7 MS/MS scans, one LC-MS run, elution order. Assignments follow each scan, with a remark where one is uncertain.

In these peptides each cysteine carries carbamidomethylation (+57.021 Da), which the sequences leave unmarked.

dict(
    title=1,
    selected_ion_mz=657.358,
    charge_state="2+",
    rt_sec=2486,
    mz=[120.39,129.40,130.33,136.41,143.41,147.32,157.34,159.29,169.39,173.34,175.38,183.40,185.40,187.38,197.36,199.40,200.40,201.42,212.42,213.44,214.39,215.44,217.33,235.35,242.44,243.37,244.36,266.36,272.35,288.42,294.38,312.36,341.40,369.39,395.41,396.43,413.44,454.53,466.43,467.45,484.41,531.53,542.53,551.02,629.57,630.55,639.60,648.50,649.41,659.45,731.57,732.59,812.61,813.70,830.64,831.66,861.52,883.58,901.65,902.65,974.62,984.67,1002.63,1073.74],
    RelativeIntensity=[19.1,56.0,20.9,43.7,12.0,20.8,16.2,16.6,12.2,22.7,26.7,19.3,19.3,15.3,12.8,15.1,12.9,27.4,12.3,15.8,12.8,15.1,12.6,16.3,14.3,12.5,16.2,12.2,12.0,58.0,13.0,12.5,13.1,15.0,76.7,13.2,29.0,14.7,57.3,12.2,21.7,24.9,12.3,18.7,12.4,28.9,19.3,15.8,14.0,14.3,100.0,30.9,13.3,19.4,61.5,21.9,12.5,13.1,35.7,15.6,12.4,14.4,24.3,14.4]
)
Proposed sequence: ET(-h2o)VTAVTVQDLR
P(correct): 50%
Not ruled out: E(-h2o)TVTAVTVQDLR (prob. 25%); ETVT(-h2o)AVTVQDLR (prob. 15%)
Positional isomers that this scan does not fully resolve.
Protein: Titin (TTN, Q8WZ42)
Protein positions: 30649-30660
Observed mass: 1312.701 Da
Annotation (top candidate):
- 157.34: y1-H2O
- 175.38: y1
- 288.42: y2
- 294.38: b3-H2O
- 312.36: b3
- 395.41: b4-H2O
- 396.43: b4-H2O isotope
- 413.44: b4
- 466.43: b5-H2O
- 467.45: b5-H2O isotope
- 484.41: b5
- 531.53: y4
- 630.55: y5
- 648.50: parent-H2O^2+
- 731.57: y6
- 732.59: y6 isotope
- 812.61: y7-H2O
- 830.64: y7
- 831.66: y7 isotope
- 901.65: y8
- 902.65: y8 isotope
- 984.67: y9-H2O
- 1002.63: y9

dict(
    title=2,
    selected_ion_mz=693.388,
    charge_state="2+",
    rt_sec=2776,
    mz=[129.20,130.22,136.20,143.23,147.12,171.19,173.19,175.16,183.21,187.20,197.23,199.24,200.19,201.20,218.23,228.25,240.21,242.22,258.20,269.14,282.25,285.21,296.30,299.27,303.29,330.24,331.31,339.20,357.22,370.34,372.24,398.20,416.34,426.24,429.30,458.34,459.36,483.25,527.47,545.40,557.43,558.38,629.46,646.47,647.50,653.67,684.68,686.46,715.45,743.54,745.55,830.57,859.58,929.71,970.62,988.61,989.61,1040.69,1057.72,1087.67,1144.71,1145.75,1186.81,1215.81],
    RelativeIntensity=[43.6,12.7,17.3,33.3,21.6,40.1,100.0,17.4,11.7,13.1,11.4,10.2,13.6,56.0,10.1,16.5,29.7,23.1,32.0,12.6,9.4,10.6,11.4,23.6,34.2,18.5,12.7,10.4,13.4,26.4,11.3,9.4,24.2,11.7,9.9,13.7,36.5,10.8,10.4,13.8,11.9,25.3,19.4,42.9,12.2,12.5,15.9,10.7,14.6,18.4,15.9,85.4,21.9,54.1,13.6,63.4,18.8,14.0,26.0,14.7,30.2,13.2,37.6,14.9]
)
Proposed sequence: GLAGVENVTELK(fo)K
P(correct): 90%
Modifications: formylation on K12
Observed mass: 1384.761 Da
Annotation:
- 129.20: y1-H2O
- 143.23: a2
- 147.12: y1
- 171.19: b2
- 242.22: b3
- 285.21: y2-H2O
- 299.27: b4
- 303.29: y2
- 370.34: a5
- 398.20: b5
- 416.34: y3
- 527.47: b6 or y4-H2O
- 545.40: y4
- 629.46: y5-NH3
- 646.47: y5
- 647.50: y5 isotope
- 684.68: parent-H2O^2+
- 745.55: y6
- 859.58: y7
- 970.62: b10 or y8-H2O
- 988.61: y8
- 989.61: y8 isotope
- 1087.67: y9
- 1144.71: y10
- 1145.75: y10 isotope
- 1215.81: y11

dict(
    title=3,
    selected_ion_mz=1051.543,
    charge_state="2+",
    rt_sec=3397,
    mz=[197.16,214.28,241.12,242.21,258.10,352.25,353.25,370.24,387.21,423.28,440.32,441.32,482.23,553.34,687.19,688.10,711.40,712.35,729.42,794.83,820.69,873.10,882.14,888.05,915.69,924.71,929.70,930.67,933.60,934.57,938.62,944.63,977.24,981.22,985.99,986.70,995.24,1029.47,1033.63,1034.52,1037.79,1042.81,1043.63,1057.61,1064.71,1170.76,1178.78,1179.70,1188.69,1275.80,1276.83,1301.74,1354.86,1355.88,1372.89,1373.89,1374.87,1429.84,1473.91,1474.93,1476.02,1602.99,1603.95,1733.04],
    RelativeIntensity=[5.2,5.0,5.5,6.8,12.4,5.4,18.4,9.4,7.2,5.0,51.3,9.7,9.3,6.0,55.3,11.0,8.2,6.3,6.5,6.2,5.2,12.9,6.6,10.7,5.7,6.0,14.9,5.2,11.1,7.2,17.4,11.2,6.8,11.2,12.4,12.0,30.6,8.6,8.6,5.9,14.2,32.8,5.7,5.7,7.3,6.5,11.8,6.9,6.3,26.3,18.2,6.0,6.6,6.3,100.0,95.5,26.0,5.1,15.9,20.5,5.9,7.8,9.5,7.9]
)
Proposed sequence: QLQEETPPGGPLTEALPPAR selected as M+1
P(correct): 80%
Not ruled out: other (prob. 20%)
Observed mass: 2101.071 Da (M+1 peak)
Annotation:
- 214.28: a2
- 242.21: b2
- 352.25: b3-H2O
- 353.25: b3-NH3
- 370.24: b3
- 423.28: y4-NH3
- 440.32: y4
- 441.32: y4 isotope
- 482.23: b4-NH3
- 553.34: y5
- 687.19: y14^2+
- 711.40: b6-H2O
- 729.42: b6
- 1064.71: y10
- 1178.78: y12
- 1179.70: y12 isotope
- 1275.80: y13
- 1276.83: y13 isotope
- 1354.86: y14-H2O
- 1372.89: y14
- 1373.89: y14 isotope
- 1473.91: y15
- 1602.99: y16
- 1603.95: y16 isotope

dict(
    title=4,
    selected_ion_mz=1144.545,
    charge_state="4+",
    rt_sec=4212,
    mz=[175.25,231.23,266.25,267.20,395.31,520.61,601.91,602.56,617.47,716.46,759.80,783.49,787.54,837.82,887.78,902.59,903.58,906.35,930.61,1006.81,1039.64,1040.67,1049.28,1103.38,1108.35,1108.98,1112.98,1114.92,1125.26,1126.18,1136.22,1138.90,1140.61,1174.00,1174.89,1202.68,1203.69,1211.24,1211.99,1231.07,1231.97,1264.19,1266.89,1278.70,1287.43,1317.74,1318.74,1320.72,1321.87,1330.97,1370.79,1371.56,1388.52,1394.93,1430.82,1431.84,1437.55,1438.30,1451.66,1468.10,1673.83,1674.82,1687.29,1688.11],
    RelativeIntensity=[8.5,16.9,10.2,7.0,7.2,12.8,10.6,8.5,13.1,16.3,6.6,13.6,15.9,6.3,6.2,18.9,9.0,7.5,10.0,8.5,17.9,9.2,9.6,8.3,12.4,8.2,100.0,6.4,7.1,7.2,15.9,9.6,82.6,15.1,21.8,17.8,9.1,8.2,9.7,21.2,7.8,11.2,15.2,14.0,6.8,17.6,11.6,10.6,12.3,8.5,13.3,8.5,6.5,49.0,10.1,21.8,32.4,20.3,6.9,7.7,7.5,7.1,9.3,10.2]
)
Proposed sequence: KHEAFESDLAAHQ(deam)DRVEQIAAIAQELNELDYHDAVNVNDR
P(correct): 30%
Not ruled out: KHEAFESDLAAHQDRVEQ(deam)IAAIAQELNELDYHDAVNVNDR (prob. 25%); KHEAFESDLAAHQDR(cit)VEQIAAIAQELNELDYHDAVNVNDR (prob. 10%); KHEAFESDLAAHQDRVEQIAAIAQELN(deam)ELDYHDAVNVNDR (prob. 5%); other (prob. 30%)
Positional isomers that this scan does not fully resolve.
Observed mass: 4574.151 Da
Annotation (top candidate):
- 175.25: y1
- 266.25: b2
- 395.31: b3
- 520.61: y9^2+ or b9-H2O^2+
- 601.91: y10^2+
- 617.47: y5
- 716.46: y6
- 759.80: b20^3+
- 783.49: b21^3+
- 787.54: y7
- 837.82: y14^2+
- 887.78: b24^3+
- 902.59: y8
- 903.58: y8 isotope
- 930.61: b25^3+
- 1039.64: y9
- 1040.67: y9 isotope
- 1049.28: b28^3+ or y18-H2O^2+
- 1114.92: y19^2+
- 1174.89: b21^2+
- 1202.68: y10
- 1203.69: y10 isotope
- 1231.07: b22^2+
- 1266.89: b23^2+
- 1278.70: y34^3+
- 1287.43: b34^3+
- 1317.74: y11
- 1320.72: b35^3+
- 1321.87: b24-H2O^2+ or y35^3+
- 1330.97: b24^2+
- 1370.79: y24^2+ or y36^3+
- 1430.82: y12
- 1437.55: y38^3+
- 1451.66: b26^2+
- 1468.10: b39^3+
- 1673.83: y14
- 1674.82: y14 isotope
- 1687.29: b30^2+

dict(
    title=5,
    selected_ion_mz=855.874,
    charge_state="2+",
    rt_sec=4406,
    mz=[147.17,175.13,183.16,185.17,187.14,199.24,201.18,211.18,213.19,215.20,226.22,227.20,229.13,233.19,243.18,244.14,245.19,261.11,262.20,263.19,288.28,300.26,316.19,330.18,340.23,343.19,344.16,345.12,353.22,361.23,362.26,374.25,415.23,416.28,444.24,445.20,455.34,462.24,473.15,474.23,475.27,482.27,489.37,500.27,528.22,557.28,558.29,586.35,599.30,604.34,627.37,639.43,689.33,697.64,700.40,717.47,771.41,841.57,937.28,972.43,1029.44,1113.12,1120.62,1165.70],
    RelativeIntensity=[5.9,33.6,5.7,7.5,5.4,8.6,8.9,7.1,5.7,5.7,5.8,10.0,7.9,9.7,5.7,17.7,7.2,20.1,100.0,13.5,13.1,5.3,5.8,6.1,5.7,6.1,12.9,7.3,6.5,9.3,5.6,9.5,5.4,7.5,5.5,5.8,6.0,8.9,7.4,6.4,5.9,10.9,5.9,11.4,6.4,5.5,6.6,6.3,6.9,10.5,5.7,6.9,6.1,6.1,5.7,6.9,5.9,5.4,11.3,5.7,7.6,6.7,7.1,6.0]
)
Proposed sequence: MEIDDLASNMETVSK(fo)
P(correct): 85%
Not ruled out: other (prob. 15%)
Modifications: formylation on K15
Protein: Myosin-1 (MYH1, P12882)
Protein positions: 1230-1244
Observed mass: 1709.733 Da
Annotation:
- 175.13: y1
- 233.19: a2
- 243.18: b2-H2O
- 244.14: y2-H2O
- 261.11: b2
- 262.20: y2
- 343.19: y3-H2O
- 344.16: y3-NH3
- 361.23: y3
- 374.25: b3
- 444.24: y4-H2O
- 445.20: y4-NH3
- 462.24: y4
- 586.35: b5-H2O
- 604.34: b5
- 689.33: a6
- 972.43: b9-NH3
- 1120.62: b10

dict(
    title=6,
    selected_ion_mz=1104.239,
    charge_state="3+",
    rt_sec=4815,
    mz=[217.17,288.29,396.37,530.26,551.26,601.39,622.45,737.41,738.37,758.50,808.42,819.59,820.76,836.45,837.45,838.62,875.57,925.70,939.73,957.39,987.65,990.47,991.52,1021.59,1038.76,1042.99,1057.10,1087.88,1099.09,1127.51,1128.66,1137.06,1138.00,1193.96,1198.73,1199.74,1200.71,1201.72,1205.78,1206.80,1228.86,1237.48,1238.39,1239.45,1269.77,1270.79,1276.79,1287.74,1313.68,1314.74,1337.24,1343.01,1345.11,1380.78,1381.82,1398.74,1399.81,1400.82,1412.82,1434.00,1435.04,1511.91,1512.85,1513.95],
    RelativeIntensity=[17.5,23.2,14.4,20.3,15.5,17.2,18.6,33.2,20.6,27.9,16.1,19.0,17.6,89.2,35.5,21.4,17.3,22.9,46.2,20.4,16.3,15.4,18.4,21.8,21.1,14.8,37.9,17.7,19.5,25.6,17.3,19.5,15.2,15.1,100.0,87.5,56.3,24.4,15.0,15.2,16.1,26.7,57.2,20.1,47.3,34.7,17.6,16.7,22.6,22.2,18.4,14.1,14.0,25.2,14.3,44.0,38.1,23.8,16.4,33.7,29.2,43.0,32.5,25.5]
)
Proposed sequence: unidentified
Observed mass: 3309.695 Da

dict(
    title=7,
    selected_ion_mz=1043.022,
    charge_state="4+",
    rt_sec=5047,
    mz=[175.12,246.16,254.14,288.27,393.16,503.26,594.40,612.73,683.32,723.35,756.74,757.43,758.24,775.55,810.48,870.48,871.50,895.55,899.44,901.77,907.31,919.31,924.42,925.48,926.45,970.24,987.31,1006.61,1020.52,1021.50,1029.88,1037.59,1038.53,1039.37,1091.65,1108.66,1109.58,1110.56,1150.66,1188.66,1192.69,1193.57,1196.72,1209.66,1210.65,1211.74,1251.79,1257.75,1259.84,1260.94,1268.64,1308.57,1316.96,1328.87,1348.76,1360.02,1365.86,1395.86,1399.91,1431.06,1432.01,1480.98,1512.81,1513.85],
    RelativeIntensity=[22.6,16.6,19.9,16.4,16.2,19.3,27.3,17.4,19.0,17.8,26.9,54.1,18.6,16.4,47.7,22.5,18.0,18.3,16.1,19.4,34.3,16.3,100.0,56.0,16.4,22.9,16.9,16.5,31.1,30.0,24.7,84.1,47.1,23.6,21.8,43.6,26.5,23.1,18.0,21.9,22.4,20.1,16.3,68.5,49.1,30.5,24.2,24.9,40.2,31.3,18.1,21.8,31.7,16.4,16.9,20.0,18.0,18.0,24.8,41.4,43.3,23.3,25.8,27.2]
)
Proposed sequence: AALPSHVVTM(ox)LDNFPTN(deam)LHPMSQLSAAVTALNSESNFAR
P(correct): 50%
Not ruled out: AALPSHVVTM(ox)LDNFPTNLHPMSQLSAAVTALNSESNFAR selected as M+1 (prob. 25%); AALPSHVVTM(ox)LDNFPTNLHPMSQ(deam)LSAAVTALNSESNFAR (prob. 5%); other (prob. 20%)
Protein: Citrate synthase, mitochondrial (CS, O75390)
Protein positions: 145-183
Observed mass: 4168.059 Da
Annotation (top candidate):
- 175.12: y1
- 246.16: y2
- 254.14: y4^2+
- 393.16: y3
- 594.40: y5
- 683.32: b13^2+
- 723.35: y6
- 775.55: b8
- 810.48: y7
- 907.31: b25^3+
- 924.42: y8
- 925.48: y8 isotope
- 970.24: b18^2+
- 1020.52: y9-NH3
- 1037.59: y9
- 1038.53: y9 isotope
- 1091.65: y10-NH3
- 1108.66: y10
- 1109.58: y10 isotope
- 1209.66: y11
- 1210.65: y11 isotope
- 1259.84: b36^3+ or b23^2+
- 1316.96: b24^2+
- 1348.76: b13-NH3
- 1365.86: b13
- 1395.86: b26^2+
- 1431.06: b27^2+
- 1480.98: b28^2+
- 1512.81: b14
- 1513.85: b14 isotope

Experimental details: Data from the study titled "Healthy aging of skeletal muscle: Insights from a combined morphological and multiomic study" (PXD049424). The sample was taken from Homo sapiens. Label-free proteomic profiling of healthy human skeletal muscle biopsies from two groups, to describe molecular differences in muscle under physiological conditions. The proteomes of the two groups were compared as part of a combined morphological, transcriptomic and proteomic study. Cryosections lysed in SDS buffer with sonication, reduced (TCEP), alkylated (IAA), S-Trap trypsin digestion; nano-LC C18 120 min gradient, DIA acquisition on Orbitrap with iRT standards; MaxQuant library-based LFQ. Digestion of the proteins employed trypsin. Instrument = Orbitrap Fusion Lumos; fragmentation = HCD. Fragment tolerance: 0.5 m/z.